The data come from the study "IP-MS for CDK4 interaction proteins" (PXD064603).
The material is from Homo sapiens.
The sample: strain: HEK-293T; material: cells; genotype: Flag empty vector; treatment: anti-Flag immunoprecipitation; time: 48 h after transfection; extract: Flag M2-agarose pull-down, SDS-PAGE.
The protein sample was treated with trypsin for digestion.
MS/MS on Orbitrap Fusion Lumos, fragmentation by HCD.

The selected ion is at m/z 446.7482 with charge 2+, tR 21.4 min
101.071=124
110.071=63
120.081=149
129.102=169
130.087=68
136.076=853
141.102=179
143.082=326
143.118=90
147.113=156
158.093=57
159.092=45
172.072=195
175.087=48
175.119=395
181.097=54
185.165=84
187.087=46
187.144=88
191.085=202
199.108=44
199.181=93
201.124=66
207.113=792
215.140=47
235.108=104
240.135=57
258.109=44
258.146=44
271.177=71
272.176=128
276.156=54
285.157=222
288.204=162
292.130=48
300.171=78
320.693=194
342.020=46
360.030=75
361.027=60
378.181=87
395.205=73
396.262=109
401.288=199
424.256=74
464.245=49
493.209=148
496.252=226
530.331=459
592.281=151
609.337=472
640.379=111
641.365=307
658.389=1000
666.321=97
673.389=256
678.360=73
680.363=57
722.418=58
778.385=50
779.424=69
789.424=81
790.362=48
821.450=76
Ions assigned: y1 +R 175.119; y2 +L 288.204; y3 +L 401.288; y4 +E 530.331; y5 +Q 658.389; y6 +Y 821.450; b2 +AY 235.108; y1-17 158.093; y2-17 271.177; y5-18 640.379; y5-17 641.365; y5-18^2 320.693; a2 207.113; int QE 258.109; int YQ 292.130; immonium Q 101.071; immonium Y 136.076
Best match: AYQELLR
Certainty: 0.99
Modified residues: none
Precursor neutral mass: 891.482 Da